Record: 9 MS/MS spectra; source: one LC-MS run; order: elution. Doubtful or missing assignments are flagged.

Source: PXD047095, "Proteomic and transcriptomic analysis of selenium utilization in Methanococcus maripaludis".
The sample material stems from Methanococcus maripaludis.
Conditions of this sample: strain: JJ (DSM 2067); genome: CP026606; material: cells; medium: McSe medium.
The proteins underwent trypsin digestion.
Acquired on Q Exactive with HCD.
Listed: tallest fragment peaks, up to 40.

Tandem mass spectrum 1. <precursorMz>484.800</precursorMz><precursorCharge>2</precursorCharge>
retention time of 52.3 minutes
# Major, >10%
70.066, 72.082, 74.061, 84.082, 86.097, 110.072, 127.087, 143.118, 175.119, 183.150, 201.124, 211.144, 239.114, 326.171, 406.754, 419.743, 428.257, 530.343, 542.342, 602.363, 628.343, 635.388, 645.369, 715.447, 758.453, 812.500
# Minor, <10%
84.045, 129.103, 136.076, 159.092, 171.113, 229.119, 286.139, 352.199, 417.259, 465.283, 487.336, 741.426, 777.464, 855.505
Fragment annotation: 175.119 (y(1)), 417.259 (y(3)), 530.343 (y(4)), 645.369 (y(5)), 758.453 (y(6)), 855.505 (y(7)), 428.257 (y(7) 2+), 211.144 (b(2)), 628.343 (y(5)-NH3), 741.426 (y(6)-NH3), 419.743 (y(7)-NH3 2+), 183.150 (a(2)), 201.124 (int. LD-CO), 229.119 (int. LD), 326.171 (int. PLD), 70.066 (immonium P), 86.097 (immonium L/I)
Sequence: IPLDIK[Carbamyl]AR - probable
Bond coverage: 6 of 7; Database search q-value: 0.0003; Protein's organism: Methanococcus maripaludis; Stretches of unproven order: K6-A7

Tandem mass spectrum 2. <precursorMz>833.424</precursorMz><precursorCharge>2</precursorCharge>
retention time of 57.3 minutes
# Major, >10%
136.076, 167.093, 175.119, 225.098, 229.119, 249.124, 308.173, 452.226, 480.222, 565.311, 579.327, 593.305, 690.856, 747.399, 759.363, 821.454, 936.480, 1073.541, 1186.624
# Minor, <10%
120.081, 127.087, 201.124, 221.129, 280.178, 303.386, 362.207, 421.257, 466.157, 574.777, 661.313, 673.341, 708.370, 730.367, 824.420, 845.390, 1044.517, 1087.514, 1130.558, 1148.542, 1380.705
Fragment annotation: 175.119 (y(1)), 579.327 (y(5)), 708.370 (y(6)), 821.454 (y(7)), 936.480 (y(8)), 1073.541 (y(9)), 1186.624 (y(10)), 1380.705 (y(11)), 690.856 (y(11) 2+), 747.399 (y(12) 2+), 480.222 (b(4)), 593.305 (b(5)), 730.367 (b(6)), 845.390 (b(7)), 1087.514 (b(9)), 661.313 (b(11) 2+), 452.226 (a(4)), 565.311 (a(5)), 824.420 (prec-H2O 2+), 201.124 (int. DI-CO), 229.119 (int. DI), 280.178 (int. IH[Carbamidomethyl]-CO), 308.173 (int. IH[Carbamidomethyl]), 421.257 (int. IH[Carbamidomethyl]L), 136.076 (immonium Y)
Sequence: GDIH[Carbamidomethyl]LHDLEYAAVR - favoured

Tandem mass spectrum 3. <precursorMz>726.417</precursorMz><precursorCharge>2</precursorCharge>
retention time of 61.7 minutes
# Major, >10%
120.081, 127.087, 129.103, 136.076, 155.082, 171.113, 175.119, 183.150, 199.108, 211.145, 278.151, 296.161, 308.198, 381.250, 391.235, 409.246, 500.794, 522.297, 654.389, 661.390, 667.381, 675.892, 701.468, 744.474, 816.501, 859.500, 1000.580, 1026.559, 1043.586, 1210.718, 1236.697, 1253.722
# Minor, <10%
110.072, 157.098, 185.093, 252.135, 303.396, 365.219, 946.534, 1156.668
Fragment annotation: 175.119 (y(1)), 744.474 (y(6)), 859.500 (y(7)), 946.534 (y(8)), 1043.586 (y(9)), 522.297 (y(9) 2+), 1156.668 (y(10)), 1253.722 (y(11)), 675.892 (y(12) 2+), 199.108 (b(2)), 296.161 (b(3)), 409.246 (b(4)), 1026.559 (y(9)-NH3), 1236.697 (y(11)-NH3), 667.381 (y(12)-NH3 2+), 278.151 (b(3)-H2O), 391.235 (b(4)-H2O), 171.113 (a(2)), 381.250 (a(4)), 157.098 (int. PS-CO), 183.150 (int. PI-CO), 185.093 (int. PS), 211.145 (int. PI), 308.198 (int. PPI)
Sequence: TPPIPSDTIK[Carbamyl]AIR - favoured

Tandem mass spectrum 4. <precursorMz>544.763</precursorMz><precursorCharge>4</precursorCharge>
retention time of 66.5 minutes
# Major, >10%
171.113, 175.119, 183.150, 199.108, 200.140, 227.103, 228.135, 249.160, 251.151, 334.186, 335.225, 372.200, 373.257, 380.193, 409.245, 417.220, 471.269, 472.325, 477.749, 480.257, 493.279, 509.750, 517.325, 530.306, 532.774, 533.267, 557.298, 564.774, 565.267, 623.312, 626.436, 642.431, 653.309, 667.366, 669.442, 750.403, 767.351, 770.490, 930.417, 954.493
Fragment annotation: 175.119 (y(1)), 417.220 (y(3)), 530.306 (y(4)), 667.366 (y(5)), 334.186 (y(5) 2+), 509.750 (y(8) 2+), 623.312 (y(10) 2+), 251.151 (b(2)), 380.193 (b(3)), 493.279 (b(4)), 653.309 (b(5)), 767.351 (b(6)), 930.417 (b(7)), 750.403 (y(6)-CH4SO), 954.493 (y(8)-CH4SO), 477.749 (y(8)-CH4SO 2+), 565.267 (y(9)-NH3 2+), 200.140 (int. VQ-CO), 228.135 (int. VQ)
Sequence: IHEIC[Carbamidomethyl]NYVQGFM[Oxidation]HLNQR via the M+1 peak - secure
Bond coverage: 11 of 16; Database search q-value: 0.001; Protein's organism: Methanococcus maripaludis; Stretches of unproven order: I1-H2, V8-Q9, G10-M12, N15-Q16

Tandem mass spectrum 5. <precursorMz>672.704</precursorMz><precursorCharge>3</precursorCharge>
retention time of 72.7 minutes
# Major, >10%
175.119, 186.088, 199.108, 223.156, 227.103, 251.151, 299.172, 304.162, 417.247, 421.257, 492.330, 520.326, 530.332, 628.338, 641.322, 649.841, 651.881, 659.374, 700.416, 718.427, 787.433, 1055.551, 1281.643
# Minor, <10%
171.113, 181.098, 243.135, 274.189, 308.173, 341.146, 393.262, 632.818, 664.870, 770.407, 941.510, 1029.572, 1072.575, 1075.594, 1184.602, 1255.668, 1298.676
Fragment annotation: 175.119 (y(1)), 304.162 (y(2)), 417.247 (y(3)), 530.332 (y(4)), 659.374 (y(5)), 787.433 (y(6)), 1072.575 (y(8)), 1298.676 (y(10)), 649.841 (y(10) 2+), 251.151 (b(2)), 308.173 (b(3)), 421.257 (b(4)), 520.326 (b(5)), 718.427 (b(7)), 770.407 (y(6)-NH3), 941.510 (y(7)-NH3), 1055.551 (y(8)-NH3), 1184.602 (y(9)-NH3), 1281.643 (y(10)-NH3), 641.322 (y(10)-NH3 2+), 700.416 (b(7)-H2O), 223.156 (a(2)), 393.262 (a(4)), 492.330 (a(5)), 171.113 (int. LG), 181.098 (int. PT-H2O), 199.108 (int. PT), 227.103 (int. PE), 243.135 (int. EL), 341.146 (int. PEN)
Sequence: HLGLVPTPENK[Carbamyl]QELLER - probable
Bond coverage: 12 of 16; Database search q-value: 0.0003; Stretches of unproven order: H1-L2, P6-T7, P8-E9, N10-K11

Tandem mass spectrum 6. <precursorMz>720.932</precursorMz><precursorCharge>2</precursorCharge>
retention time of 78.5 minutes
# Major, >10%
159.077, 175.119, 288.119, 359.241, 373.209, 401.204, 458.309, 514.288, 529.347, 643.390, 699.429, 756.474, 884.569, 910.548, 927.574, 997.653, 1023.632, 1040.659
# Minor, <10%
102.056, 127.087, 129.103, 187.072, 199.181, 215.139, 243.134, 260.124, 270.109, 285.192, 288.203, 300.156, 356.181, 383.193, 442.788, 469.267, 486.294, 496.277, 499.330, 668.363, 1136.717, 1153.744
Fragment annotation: 175.119 (y(1)), 288.203 (y(2)), 359.241 (y(3)), 458.309 (y(4)), 529.347 (y(5)), 643.390 (y(6)), 756.474 (y(7)), 927.574 (y(8)), 1040.659 (y(9)), 1153.744 (y(10)), 159.077 (b(2)), 288.119 (b(3)), 401.204 (b(4)), 514.288 (b(5)), 910.548 (y(8)-NH3), 1023.632 (y(9)-NH3), 1136.717 (y(10)-NH3), 270.109 (b(3)-H2O), 383.193 (b(4)-H2O), 496.277 (b(5)-H2O), 668.363 (b(6)-NH3), 260.124 (a(3)), 373.209 (a(4)), 486.294 (a(5)), 187.072 (int. GE), 215.139 (int. EI-CO), 243.134 (int. EI), 285.192 (int. LK[Carbamyl]), 300.156 (int. GEI), 102.056 (immonium E)
Sequence: TGEILK[Carbamyl]LNAVALR - probable
Bond coverage: 11 of 12; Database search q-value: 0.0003; Stretches of unproven order: T1-G2

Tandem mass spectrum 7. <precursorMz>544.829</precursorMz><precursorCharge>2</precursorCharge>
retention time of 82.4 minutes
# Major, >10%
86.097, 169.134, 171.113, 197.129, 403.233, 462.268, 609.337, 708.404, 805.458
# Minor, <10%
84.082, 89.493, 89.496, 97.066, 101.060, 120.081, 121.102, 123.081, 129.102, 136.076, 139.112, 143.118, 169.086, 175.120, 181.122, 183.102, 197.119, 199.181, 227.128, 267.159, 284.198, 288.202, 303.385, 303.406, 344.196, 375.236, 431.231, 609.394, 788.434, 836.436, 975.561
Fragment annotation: 175.120 (y(1)), 288.202 (y(2)), 375.236 (y(3)), 462.268 (y(4)), 609.337 (y(5)), 708.404 (y(6)), 805.458 (y(7)), 403.233 (y(7) 2+), 975.561 (y(9)), 171.113 (b(2)), 284.198 (b(3)), 788.434 (y(7)-NH3), 143.118 (a(2)), 169.134 (int. PV-CO), 197.129 (int. PV), 344.196 (int. PVF), 431.231 (int. PVFS), 86.097 (immonium L/I), 120.081 (immonium F)
Sequence: IGIPVFSSIR - secure
Bond coverage: 9 of 9; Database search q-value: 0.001; Stretches of unproven order: none

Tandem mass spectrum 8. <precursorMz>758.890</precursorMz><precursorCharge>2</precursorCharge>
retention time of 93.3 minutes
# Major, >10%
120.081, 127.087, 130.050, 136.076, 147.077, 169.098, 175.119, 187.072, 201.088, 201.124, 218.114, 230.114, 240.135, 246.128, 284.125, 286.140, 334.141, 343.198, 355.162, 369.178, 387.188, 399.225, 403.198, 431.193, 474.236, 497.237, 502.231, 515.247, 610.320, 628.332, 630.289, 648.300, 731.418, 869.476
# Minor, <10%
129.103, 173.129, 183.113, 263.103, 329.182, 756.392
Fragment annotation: 147.077 (y(1)), 218.114 (y(2)), 648.300 (y(6)), 187.072 (b(2)), 286.140 (b(3)), 387.188 (b(4)), 515.247 (b(5)), 628.332 (b(6)), 869.476 (b(9)), 130.050 (y(1)-NH3), 201.088 (y(2)-NH3), 630.289 (y(6)-H2O), 369.178 (b(4)-H2O), 497.237 (b(5)-H2O), 610.320 (b(6)-H2O), 169.098 (int. AP), 173.129 (int. VT-CO), 183.113 (int. VT-H2O), 201.124 (int. VT), 230.114 (int. TQ), 240.135 (int. APA), 263.103 (int. DF), 284.125 (int. PAD), 329.182 (int. VTQ), 334.141 (int. ADF), 343.198 (int. TQI), 355.162 (int. APAD), 431.193 (int. PADF), 502.231 (int. PADFA), 120.081 (immonium F)
Sequence: DAVTQILGAPADFAQ - secure
Bond coverage: 8 of 14; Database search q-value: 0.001; Protein's organism: Methanococcus maripaludis; Stretches of unproven order: D1-A2, L7-A9, P10-F13

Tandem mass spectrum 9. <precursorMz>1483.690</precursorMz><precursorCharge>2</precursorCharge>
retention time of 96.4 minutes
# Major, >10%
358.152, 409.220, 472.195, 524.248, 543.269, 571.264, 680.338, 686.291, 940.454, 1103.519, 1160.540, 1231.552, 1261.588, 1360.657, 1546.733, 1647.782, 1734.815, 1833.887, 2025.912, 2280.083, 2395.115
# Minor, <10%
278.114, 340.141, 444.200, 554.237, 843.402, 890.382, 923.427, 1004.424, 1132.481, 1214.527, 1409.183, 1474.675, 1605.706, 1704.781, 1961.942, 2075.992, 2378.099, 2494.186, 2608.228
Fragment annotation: 409.220 (y(3)), 524.248 (y(4)), 680.338 (y(6)), 843.402 (y(7)), 940.454 (y(8)), 1103.519 (y(9)), 1160.540 (y(10)), 1261.588 (y(11)), 1360.657 (y(12)), 1546.733 (y(13)), 1647.782 (y(14)), 1734.815 (y(15)), 1833.887 (y(16)), 1961.942 (y(17)), 2075.992 (y(18)), 2280.083 (y(20)), 2395.115 (y(21)), 2494.186 (y(22)), 2608.228 (y(23)), 358.152 (b(3)), 472.195 (b(4)), 571.264 (b(5)), 686.291 (b(6)), 890.382 (b(8)), 1004.424 (b(9)), 1132.481 (b(10)), 1231.552 (b(11)), 1605.706 (b(14)), 1704.781 (b(15)), 2025.912 (b(18)), 923.427 (y(8)-NH3), 340.141 (b(3)-H2O), 554.237 (b(5)-NH3), 1214.527 (b(11)-NH3), 444.200 (a(4)), 543.269 (a(5)), 1474.675 (prec-NH3 2+), 278.114 (int. YN)
Sequence: GHYNVN[Deamidated]GFNQVSTWVTGYPYGVDFSR via the M+1 peak - probable
Bond coverage: 19 of 25; Protein's organism: Methanococcus maripaludis; Stretches of unproven order: G1-Y3, G7-F8, G21-V22, F24-R26